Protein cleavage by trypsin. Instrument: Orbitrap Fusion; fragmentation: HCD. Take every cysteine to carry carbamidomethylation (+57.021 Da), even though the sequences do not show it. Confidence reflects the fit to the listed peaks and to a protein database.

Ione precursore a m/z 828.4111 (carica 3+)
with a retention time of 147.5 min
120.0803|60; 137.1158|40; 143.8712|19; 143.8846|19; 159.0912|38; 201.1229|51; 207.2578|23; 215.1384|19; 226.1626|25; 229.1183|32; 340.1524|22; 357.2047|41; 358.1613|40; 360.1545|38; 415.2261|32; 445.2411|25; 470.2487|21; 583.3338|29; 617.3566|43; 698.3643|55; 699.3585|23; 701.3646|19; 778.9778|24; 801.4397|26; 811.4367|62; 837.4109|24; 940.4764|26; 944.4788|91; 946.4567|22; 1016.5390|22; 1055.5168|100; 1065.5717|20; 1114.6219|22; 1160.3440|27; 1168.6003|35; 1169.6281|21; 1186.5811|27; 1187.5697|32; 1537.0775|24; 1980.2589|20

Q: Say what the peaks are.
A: immonium F at 120.0803, y1-H2O at 137.1158, internal DI-CO at 201.1229, y2 at 226.1626, internal DI at 229.1183, internal DIE-H2O at 340.1524, y3 at 357.2047, internal DIE at 358.1613, internal PDF at 360.1545, y7 2+ at 415.2261, b4 at 470.2487, b5 at 583.3338, y5 at 617.3566, b6 at 698.3643, b7 at 811.4367, b8 at 940.4764, y8 at 944.4788, b9 at 1055.5168, b10 at 1168.6003, y10 at 1186.5811

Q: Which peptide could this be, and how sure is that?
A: AFK(+8)DIDIEDLEELDPDFIMAK(+8) 0.99

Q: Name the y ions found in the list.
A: y2, y3, y5, y7, y8 and y10.